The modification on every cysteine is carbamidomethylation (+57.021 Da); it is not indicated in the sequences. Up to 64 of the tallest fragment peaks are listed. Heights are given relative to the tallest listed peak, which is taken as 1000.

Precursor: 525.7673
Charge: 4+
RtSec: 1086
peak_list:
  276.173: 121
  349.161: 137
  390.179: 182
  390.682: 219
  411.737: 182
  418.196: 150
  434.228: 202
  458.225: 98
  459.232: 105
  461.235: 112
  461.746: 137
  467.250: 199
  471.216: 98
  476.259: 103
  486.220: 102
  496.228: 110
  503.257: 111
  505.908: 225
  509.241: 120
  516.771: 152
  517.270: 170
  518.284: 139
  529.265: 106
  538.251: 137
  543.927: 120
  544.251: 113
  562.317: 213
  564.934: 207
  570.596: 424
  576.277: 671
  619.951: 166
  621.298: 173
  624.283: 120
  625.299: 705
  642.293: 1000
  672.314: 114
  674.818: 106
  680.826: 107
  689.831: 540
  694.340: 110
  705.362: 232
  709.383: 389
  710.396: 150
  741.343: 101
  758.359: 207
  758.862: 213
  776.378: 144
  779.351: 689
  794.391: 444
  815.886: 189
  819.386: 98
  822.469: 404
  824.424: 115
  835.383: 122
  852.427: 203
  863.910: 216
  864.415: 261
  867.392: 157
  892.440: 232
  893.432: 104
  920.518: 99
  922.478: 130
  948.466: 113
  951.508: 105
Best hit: ILFPNHHSVYLHDTNHR [confident]
Modified residues: none | Chemical formula: C95H138N30O25 | Calculated mass: 2099.0449 Da | Mass error: -2.3 ppm | Intensity explained: 47% | Bond coverage: 9 of 16 | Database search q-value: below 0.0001 | Measured neutral mass: 2099.040 Da
Annotated peaks: 642.293 y5 | 625.299 y15^3 | 779.351 y6 | 576.277 y14^3 | 689.831 y11^2 | 864.415 y14^2 iso1 | 705.362 b6-17 | 892.440 y7 | 505.908 y12^3 | 863.910 y14^2 | 758.862 y12^2 iso1 | 758.359 y12^2 | 390.179 y6^2 | 621.298 y10^2 | 349.161 int. PNH | 543.927 y13^3 | 624.283 y5-18 | 496.228 int. FPNH | 680.826 y11-18^2 | 486.220 int. PNHH

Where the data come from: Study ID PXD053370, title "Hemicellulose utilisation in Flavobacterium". Organism: Flavobacterium sp. F52. The protein sample was treated with trypsin for digestion. Measurements were performed with Orbitrap Fusion as the instrument.